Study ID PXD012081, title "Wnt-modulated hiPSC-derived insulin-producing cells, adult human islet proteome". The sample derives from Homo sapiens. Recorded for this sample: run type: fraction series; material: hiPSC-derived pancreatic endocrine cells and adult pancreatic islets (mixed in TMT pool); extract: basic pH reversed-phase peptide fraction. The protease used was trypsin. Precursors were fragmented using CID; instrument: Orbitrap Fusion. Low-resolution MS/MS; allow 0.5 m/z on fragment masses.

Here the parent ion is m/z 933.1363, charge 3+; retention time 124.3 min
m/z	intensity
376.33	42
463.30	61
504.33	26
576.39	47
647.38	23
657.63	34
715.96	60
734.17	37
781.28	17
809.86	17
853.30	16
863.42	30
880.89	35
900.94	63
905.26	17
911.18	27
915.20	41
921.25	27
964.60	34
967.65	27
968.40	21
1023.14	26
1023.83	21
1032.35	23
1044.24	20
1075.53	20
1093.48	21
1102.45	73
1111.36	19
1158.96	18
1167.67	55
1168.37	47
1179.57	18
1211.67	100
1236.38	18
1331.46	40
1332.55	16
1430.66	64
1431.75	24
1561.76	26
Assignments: y1 = 376.33 | y2 = 463.30 | y3 = 576.39 | y4 = 647.38 | b11 2+ = 715.96 | y12 2+ = 734.17 | b12 2+ or y13-H2O 2+ = 781.28 | b13 2+ = 809.86 | b14 2+ or a6 = 853.30 | y6 = 863.42 | y7 = 964.60 | b17 2+ = 1032.35 | b7 = 1044.24 | b19-H2O 2+ = 1102.45 | b19 2+ = 1111.36 | b20-H2O 2+ = 1158.96 | b20 2+ = 1168.37 | y9 = 1179.57 | b21 2+ = 1211.67 | y10 = 1236.38 | b10 = 1331.46 | b10 13C = 1332.55 | b11 = 1430.66 | b11 13C = 1431.75 | b12 = 1561.76
Candidate: (+229.16)-TGDQYSYSSLVMGSQTESALSK(+229.16) (confidence 0.99)
Formula: C114[13C]8H195N27[15N]2O43S | Precursor error: -0.8 ppm | Share of listed intensity explained: 66% | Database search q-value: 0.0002 | Taxon: Homo sapiens | Neutral mass: 2796.387 Da